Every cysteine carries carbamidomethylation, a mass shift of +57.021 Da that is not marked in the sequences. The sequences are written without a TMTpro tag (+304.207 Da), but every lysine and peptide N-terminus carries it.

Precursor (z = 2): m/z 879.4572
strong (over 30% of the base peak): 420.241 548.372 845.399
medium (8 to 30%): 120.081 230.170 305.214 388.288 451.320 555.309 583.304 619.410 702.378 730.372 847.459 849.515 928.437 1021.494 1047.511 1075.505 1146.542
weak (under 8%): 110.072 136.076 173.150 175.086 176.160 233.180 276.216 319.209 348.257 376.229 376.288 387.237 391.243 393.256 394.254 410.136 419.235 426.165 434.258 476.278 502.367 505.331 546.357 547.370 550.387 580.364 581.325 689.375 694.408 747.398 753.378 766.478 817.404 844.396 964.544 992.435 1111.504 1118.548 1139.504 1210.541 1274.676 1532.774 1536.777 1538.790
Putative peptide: DYFDM(+15.99)FAPK - near certain, 99%
Modifications: oxidation on M5
Chemical formula: C70[13C]14H122N12[15N]4O22S
Protein match: Paxillin (PXN, P49023)
Organism: Homo sapiens
Neutral mass: 1756.900 Da
Order not fixed by the main ion series: none
Assigned peaks: Imm-F 120.081; Imm-Y 136.076; whole tag 305.214; FDM(+15.99) internal 410.136; b1 420.241; YFD internal 426.165; y1 451.320; y2 548.372; a2 555.309; b2 583.304; y3 619.410; a3 702.378; b3 730.372; y4 766.478; a4 817.404; b4 845.399; precursor-CH4SO++ 847.459; y5-CH4SO 849.515; b5-CH4SO 928.437; y6-CH4SO 964.544; b5 992.435; b6-CH4SO 1075.505; a6 1111.504; b6 1139.504; b7-CH4SO 1146.542; b7 1210.541; y8-CH4SO 1274.676

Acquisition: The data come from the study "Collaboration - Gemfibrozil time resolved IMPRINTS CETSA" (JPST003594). Sample: Homo sapiens. Time-resolved IMPRINTS-CETSA (thermal shift proteomics) study of PC3 prostate cancer cells treated with 1 mM gemfibrozil, to find proteins whose thermal stability changes over time after treatment. DMSO control and four treatment times (30 min, 2 h, 6 h, 12 h) in three biological replicates were TMT16-multiplexed per heating temperature and fractionated before LC-MS. The sample: strain: PC3; fraction: 12. Proteins were proteolysed with trypsin. Acquired on Q Exactive with HCD.